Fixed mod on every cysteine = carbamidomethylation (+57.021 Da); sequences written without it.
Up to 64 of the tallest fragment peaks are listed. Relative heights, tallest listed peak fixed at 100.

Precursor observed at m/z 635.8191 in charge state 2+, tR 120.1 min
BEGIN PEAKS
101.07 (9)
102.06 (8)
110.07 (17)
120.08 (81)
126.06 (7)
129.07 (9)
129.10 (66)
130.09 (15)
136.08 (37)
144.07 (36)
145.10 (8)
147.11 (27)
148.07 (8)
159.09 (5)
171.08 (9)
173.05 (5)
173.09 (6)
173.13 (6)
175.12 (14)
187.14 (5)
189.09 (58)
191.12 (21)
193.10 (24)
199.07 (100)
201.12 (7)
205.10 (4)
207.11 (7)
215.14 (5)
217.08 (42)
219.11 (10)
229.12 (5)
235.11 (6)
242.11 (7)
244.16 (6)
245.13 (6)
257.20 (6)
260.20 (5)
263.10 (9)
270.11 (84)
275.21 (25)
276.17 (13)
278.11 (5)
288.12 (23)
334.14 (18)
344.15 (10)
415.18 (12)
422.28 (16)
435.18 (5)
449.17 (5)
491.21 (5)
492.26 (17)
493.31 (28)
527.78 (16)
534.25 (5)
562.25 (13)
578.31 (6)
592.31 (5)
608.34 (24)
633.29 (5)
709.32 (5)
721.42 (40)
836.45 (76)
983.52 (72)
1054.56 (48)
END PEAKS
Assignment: DTAFDLDAFKK [very strong]
PTMs: none
Elemental formula: C58H87N13O19
Calculated monoisotopic mass: 1269.6241 Da
Intensity explained: 78%
Bond coverage: 10 of 10
Precursor neutral mass: 1269.624 Da
Ions assigned: y1 at 147.11 | y2 at 275.21 | y3 at 422.28 | y4 at 493.31 | y5 at 608.34 | y6 at 721.42 | y7 at 836.45 | y8 at 983.52 | y8^2+ at 492.26 | y9 at 1054.56 | y9^2+ at 527.78 | y10^2+ at 578.31 | b2 at 217.08 | b3 at 288.12 | b4 at 435.18 | y1-18 at 129.10 | y1-17 at 130.09 | y2-18 at 257.20 | b2-18 at 199.07 | b3-18 at 270.11 | a2 at 189.09 | TA-28 internal at 145.10 | TA internal at 173.09 | AF-28 internal at 191.12 | DL-28 internal at 201.12 | AF internal at 219.11 | DL internal at 229.12 | FD-28 internal at 235.11 | FD internal at 263.10 | FK internal at 276.17 | AFD internal at 334.14 | DLD internal at 344.15 | DLDA internal at 415.18 | FDLD internal at 491.21 | imm. F at 120.08

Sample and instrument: The specimen is from Mus musculus. Conditions of this sample: genotype: wild type; material: skeletal muscle; extract: integral membrane fraction (carbonate-extracted); time: adult. Digest: trypsin.